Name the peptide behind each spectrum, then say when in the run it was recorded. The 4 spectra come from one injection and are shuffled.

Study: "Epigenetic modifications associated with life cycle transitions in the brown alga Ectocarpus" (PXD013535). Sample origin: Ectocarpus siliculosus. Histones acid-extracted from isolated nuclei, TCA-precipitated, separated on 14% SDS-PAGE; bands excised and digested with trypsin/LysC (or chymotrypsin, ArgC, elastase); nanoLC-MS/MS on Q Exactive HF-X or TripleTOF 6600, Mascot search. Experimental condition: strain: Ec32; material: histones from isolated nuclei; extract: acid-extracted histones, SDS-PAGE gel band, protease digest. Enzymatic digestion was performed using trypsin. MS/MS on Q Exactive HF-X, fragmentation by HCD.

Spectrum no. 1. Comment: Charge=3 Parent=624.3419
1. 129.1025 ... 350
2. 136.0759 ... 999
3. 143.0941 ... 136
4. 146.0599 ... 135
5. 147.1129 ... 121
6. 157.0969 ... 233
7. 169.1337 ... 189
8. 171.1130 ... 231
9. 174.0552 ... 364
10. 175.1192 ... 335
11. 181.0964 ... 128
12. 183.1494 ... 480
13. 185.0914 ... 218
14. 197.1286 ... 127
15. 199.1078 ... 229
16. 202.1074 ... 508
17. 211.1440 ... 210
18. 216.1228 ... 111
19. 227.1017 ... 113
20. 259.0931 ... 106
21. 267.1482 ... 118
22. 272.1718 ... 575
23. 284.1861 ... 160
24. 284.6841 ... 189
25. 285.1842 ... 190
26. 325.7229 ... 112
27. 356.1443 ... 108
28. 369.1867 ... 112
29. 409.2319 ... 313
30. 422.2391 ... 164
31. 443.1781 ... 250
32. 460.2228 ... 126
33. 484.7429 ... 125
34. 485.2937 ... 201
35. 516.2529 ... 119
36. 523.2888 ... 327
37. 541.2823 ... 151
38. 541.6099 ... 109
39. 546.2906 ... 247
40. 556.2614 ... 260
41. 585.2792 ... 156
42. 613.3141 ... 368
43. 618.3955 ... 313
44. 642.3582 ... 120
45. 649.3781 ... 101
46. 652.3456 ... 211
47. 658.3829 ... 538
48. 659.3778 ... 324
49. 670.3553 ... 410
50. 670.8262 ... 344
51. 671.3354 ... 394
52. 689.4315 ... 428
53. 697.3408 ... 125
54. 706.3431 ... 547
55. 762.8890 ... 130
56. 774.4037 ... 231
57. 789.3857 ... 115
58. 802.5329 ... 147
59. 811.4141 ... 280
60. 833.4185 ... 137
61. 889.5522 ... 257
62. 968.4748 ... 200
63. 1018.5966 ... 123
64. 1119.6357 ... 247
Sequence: SPEELPVTESLATTLKR (very high, 99%)
Identified fragments:
1. 129.1025 ... 350 ?
2. 136.0759 ... 999 ?
3. 143.0941 ... 136 ?
4. 146.0599 ... 135 ?
5. 147.1129 ... 121 ?
6. 157.0969 ... 233 a2
7. 169.1337 ... 189 ?
8. 171.1130 ... 231 ?
9. 174.0552 ... 364 ?
10. 175.1192 ... 335 y1
11. 181.0964 ... 128 ?
12. 183.1494 ... 480 ?
13. 185.0914 ... 218 b2
14. 197.1286 ... 127 ?
15. 199.1078 ... 229 ?
16. 202.1074 ... 508 ?
17. 211.1440 ... 210 ?
18. 216.1228 ... 111 ?
19. 227.1017 ... 113 ?
20. 259.0931 ... 106 ?
21. 267.1482 ... 118 ?
22. 272.1718 ... 575 ?
23. 284.1861 ... 160 ?
24. 284.6841 ... 189 ?
25. 285.1842 ... 190 ?
26. 325.7229 ... 112 ?
27. 356.1443 ... 108 internal PEE
28. 369.1867 ... 112 ?
29. 409.2319 ... 313 ?
30. 422.2391 ... 164 ?
31. 443.1781 ... 250 b4
32. 460.2228 ... 126 ?
33. 484.7429 ... 125 ?
34. 485.2937 ... 201 ?
35. 516.2529 ... 119 ?
36. 523.2888 ... 327 ?
37. 541.2823 ... 151 ?
38. 541.6099 ... 109 ?
39. 546.2906 ... 247 ?
40. 556.2614 ... 260 b5
41. 585.2792 ... 156 ?
42. 613.3141 ... 368 ?
43. 618.3955 ... 313 y5
44. 642.3582 ... 120 ?
45. 649.3781 ... 101 y12-H2O²⁺
46. 652.3456 ... 211 ?
47. 658.3829 ... 538 y12²⁺
48. 659.3778 ... 324 ?
49. 670.3553 ... 410 ?
50. 670.8262 ... 344 ?
51. 671.3354 ... 394 ?
52. 689.4315 ... 428 y6
53. 697.3408 ... 125 ?
54. 706.3431 ... 547 ?
55. 762.8890 ... 130 ?
56. 774.4037 ... 231 ?
57. 789.3857 ... 115 ?
58. 802.5329 ... 147 ?
59. 811.4141 ... 280 ?
60. 833.4185 ... 137 ?
61. 889.5522 ... 257 y8
62. 968.4748 ... 200 ?
63. 1018.5966 ... 123 y9
64. 1119.6357 ... 247 y10
RT: 61.5 min

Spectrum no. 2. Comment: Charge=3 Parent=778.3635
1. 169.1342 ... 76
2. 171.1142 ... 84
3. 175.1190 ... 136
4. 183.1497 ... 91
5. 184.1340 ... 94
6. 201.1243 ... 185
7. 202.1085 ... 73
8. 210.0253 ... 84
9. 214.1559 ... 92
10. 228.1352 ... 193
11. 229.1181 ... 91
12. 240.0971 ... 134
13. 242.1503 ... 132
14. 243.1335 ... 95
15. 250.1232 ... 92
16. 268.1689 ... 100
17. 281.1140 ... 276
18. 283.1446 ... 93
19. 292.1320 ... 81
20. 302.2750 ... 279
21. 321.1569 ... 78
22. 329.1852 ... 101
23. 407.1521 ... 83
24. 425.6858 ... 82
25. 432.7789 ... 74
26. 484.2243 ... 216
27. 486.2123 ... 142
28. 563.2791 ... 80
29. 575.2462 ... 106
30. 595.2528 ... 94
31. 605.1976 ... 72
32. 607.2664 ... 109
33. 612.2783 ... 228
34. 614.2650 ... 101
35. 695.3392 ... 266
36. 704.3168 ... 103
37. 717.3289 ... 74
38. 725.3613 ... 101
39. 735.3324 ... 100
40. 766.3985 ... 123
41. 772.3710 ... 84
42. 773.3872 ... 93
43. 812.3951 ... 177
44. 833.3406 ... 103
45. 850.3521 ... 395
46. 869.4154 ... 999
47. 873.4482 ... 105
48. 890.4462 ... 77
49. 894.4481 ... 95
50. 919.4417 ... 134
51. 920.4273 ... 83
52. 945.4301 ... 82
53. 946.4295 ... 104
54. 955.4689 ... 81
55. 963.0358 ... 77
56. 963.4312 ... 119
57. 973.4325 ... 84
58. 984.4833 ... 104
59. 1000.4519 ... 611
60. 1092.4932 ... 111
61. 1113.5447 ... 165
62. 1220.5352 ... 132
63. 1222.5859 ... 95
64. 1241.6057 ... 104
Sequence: INTDYQDLEQLMGSIQYACK (very high, 99%)
Identified fragments:
1. 169.1342 ... 76 ?
2. 171.1142 ... 84 ?
3. 175.1190 ... 136 ?
4. 183.1497 ... 91 ?
5. 184.1340 ... 94 ?
6. 201.1243 ... 185 internal SI
7. 202.1085 ... 73 ?
8. 210.0253 ... 84 ?
9. 214.1559 ... 92 internal QL-CO
10. 228.1352 ... 193 b2
11. 229.1181 ... 91 internal DL
12. 240.0971 ... 134 ?
13. 242.1503 ... 132 internal QL
14. 243.1335 ... 95 internal LE
15. 250.1232 ... 92 y2
16. 268.1689 ... 100 ?
17. 281.1140 ... 276 ?
18. 283.1446 ... 93 ?
19. 292.1320 ... 81 ?
20. 302.2750 ... 279 ?
21. 321.1569 ... 78 y3
22. 329.1852 ... 101 b3
23. 407.1521 ... 83 internal DYQ
24. 425.6858 ... 82 ?
25. 432.7789 ... 74 ?
26. 484.2243 ... 216 y4
27. 486.2123 ... 142 ?
28. 563.2791 ... 80 ?
29. 575.2462 ... 106 ?
30. 595.2528 ... 94 y5-NH3
31. 605.1976 ... 72 ?
32. 607.2664 ... 109 b5
33. 612.2783 ... 228 y5
34. 614.2650 ... 101 ?
35. 695.3392 ... 266 ?
36. 704.3168 ... 103 ?
37. 717.3289 ... 74 b6-H2O
38. 725.3613 ... 101 y6
39. 735.3324 ... 100 b6
40. 766.3985 ... 123 ?
41. 772.3710 ... 84 parent-H2O³⁺
42. 773.3872 ... 93 ?
43. 812.3951 ... 177 y7
44. 833.3406 ... 103 b7-NH3
45. 850.3521 ... 395 b7
46. 869.4154 ... 999 y8
47. 873.4482 ... 105 ?
48. 890.4462 ... 77 ?
49. 894.4481 ... 95 ?
50. 919.4417 ... 134 ?
51. 920.4273 ... 83 ?
52. 945.4301 ... 82 y16²⁺
53. 946.4295 ... 104 b8-NH3
54. 955.4689 ... 81 ?
55. 963.0358 ... 77 ?
56. 963.4312 ... 119 b8
57. 973.4325 ... 84 ?
58. 984.4833 ... 104 ?
59. 1000.4519 ... 611 y9
60. 1092.4932 ... 111 b9
61. 1113.5447 ... 165 y10
62. 1220.5352 ... 132 b10
63. 1222.5859 ... 95 ?
64. 1241.6057 ... 104 y11
RT: 98.3 min

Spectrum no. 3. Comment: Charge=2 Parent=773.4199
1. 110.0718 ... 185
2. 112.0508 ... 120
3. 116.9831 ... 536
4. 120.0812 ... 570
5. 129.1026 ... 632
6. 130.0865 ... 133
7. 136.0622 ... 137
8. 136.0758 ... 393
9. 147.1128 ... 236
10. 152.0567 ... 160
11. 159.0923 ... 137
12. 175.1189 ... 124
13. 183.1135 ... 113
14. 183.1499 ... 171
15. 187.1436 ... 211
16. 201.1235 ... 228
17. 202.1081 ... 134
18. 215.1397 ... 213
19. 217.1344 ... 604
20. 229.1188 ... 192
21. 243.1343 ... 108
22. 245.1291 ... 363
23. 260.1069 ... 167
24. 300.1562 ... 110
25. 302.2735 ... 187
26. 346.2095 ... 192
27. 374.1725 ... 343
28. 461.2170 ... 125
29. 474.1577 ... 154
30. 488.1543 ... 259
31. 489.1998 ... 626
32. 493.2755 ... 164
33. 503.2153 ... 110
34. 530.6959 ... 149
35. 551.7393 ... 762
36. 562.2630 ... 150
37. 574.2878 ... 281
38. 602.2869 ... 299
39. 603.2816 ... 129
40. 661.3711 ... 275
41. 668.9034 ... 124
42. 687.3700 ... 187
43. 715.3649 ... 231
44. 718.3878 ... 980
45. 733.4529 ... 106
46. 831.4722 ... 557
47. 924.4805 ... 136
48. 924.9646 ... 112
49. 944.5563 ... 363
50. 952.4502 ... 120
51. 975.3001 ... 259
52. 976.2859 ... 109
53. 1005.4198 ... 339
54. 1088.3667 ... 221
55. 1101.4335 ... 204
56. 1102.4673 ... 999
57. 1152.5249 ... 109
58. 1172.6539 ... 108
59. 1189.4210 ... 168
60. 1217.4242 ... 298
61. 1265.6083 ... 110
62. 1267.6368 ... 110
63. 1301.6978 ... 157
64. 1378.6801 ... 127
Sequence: PFEDLLLGPAFGAAK (very high, 99%)
Identified fragments:
1. 110.0718 ... 185 ?
2. 112.0508 ... 120 ?
3. 116.9831 ... 536 ?
4. 120.0812 ... 570 F immonium
5. 129.1026 ... 632 y1-H2O
6. 130.0865 ... 133 y1-NH3
7. 136.0622 ... 137 ?
8. 136.0758 ... 393 ?
9. 147.1128 ... 236 y1
10. 152.0567 ... 160 ?
11. 159.0923 ... 137 ?
12. 175.1189 ... 124 ?
13. 183.1135 ... 113 ?
14. 183.1499 ... 171 ?
15. 187.1436 ... 211 ?
16. 201.1235 ... 228 y2-NH3
17. 202.1081 ... 134 ?
18. 215.1397 ... 213 ?
19. 217.1344 ... 604 a2
20. 229.1188 ... 192 ?
21. 243.1343 ... 108 ?
22. 245.1291 ... 363 b2
23. 260.1069 ... 167 ?
24. 300.1562 ... 110 ?
25. 302.2735 ... 187 ?
26. 346.2095 ... 192 y4
27. 374.1725 ... 343 b3
28. 461.2170 ... 125 ?
29. 474.1577 ... 154 ?
30. 488.1543 ... 259 ?
31. 489.1998 ... 626 b4
32. 493.2755 ... 164 y5
33. 503.2153 ... 110 ?
34. 530.6959 ... 149 ?
35. 551.7393 ... 762 ?
36. 562.2630 ... 150 ?
37. 574.2878 ... 281 a5
38. 602.2869 ... 299 b5
39. 603.2816 ... 129 ?
40. 661.3711 ... 275 y7
41. 668.9034 ... 124 ?
42. 687.3700 ... 187 a6
43. 715.3649 ... 231 b6
44. 718.3878 ... 980 y8
45. 733.4529 ... 106 ?
46. 831.4722 ... 557 y9
47. 924.4805 ... 136 ?
48. 924.9646 ... 112 ?
49. 944.5563 ... 363 y10
50. 952.4502 ... 120 ?
51. 975.3001 ... 259 ?
52. 976.2859 ... 109 ?
53. 1005.4198 ... 339 ?
54. 1088.3667 ... 221 ?
55. 1101.4335 ... 204 ?
56. 1102.4673 ... 999 ?
57. 1152.5249 ... 109 ?
58. 1172.6539 ... 108 y12
59. 1189.4210 ... 168 ?
60. 1217.4242 ... 298 ?
61. 1265.6083 ... 110 ?
62. 1267.6368 ... 110 ?
63. 1301.6978 ... 157 y13
64. 1378.6801 ... 127 ?
RT: 89.6 min

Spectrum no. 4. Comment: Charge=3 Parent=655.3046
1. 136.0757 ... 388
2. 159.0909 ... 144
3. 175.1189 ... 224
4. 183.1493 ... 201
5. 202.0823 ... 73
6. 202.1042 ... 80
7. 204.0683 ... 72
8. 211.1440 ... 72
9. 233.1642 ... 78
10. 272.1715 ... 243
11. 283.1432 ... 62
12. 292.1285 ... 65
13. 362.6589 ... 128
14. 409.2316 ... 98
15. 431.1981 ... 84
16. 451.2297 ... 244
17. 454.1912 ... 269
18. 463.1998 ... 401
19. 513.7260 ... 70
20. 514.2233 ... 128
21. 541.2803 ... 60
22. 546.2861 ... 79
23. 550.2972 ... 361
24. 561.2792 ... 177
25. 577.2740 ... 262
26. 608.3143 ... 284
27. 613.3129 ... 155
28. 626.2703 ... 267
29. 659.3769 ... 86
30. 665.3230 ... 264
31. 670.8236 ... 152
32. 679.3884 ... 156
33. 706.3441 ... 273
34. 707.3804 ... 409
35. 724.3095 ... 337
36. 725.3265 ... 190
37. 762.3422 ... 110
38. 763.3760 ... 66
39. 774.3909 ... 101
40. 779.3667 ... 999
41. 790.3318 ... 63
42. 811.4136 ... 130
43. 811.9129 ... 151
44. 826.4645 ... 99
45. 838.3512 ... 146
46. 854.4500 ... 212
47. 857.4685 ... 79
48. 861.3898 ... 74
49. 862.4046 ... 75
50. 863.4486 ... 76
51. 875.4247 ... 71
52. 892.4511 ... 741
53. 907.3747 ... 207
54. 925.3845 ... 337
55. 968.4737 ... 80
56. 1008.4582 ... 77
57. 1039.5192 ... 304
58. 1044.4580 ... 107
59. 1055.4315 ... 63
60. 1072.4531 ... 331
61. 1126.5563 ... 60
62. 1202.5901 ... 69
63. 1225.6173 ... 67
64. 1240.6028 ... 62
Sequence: RGM(+15.99)SIM(+31.99)NSFINDVFER (high, 90%)
Identified fragments:
1. 136.0757 ... 388 ?
2. 159.0909 ... 144 ?
3. 175.1189 ... 224 y1
4. 183.1493 ... 201 ?
5. 202.0823 ... 73 internal NS
6. 202.1042 ... 80 ?
7. 204.0683 ... 72 ?
8. 211.1440 ... 72 ?
9. 233.1642 ... 78 ?
10. 272.1715 ... 243 ?
11. 283.1432 ... 62 ?
12. 292.1285 ... 65 ?
13. 362.6589 ... 128 b6²⁺
14. 409.2316 ... 98 ?
15. 431.1981 ... 84 ?
16. 451.2297 ... 244 y3
17. 454.1912 ... 269 b8-H2O²⁺
18. 463.1998 ... 401 b8²⁺
19. 513.7260 ... 70 ?
20. 514.2233 ... 128 ?
21. 541.2803 ... 60 ?
22. 546.2861 ... 79 ?
23. 550.2972 ... 361 y4
24. 561.2792 ... 177 b5
25. 577.2740 ... 262 ?
26. 608.3143 ... 284 ?
27. 613.3129 ... 155 ?
28. 626.2703 ... 267 ?
29. 659.3769 ... 86 ?
30. 665.3230 ... 264 y5
31. 670.8236 ... 152 ?
32. 679.3884 ... 156 ?
33. 706.3441 ... 273 ?
34. 707.3804 ... 409 ?
35. 724.3095 ... 337 b6
36. 725.3265 ... 190 ?
37. 762.3422 ... 110 y6-NH3
38. 763.3760 ... 66 ?
39. 774.3909 ... 101 ?
40. 779.3667 ... 999 y6
41. 790.3318 ... 63 ?
42. 811.4136 ... 130 ?
43. 811.9129 ... 151 ?
44. 826.4645 ... 99 ?
45. 838.3512 ... 146 b7
46. 854.4500 ... 212 ?
47. 857.4685 ... 79 ?
48. 861.3898 ... 74 b8-CH4SO
49. 862.4046 ... 75 ?
50. 863.4486 ... 76 ?
51. 875.4247 ... 71 y7-NH3
52. 892.4511 ... 741 y7
53. 907.3747 ... 207 b8-H2O
54. 925.3845 ... 337 b8
55. 968.4737 ... 80 ?
56. 1008.4582 ... 77 b9-CH4SO
57. 1039.5192 ... 304 y8
58. 1044.4580 ... 107 a9
59. 1055.4315 ... 63 b9-NH3
60. 1072.4531 ... 331 b9
61. 1126.5563 ... 60 y9
62. 1202.5901 ... 69 ?
63. 1225.6173 ... 67 ?
64. 1240.6028 ... 62 y10
RT: 65.7 min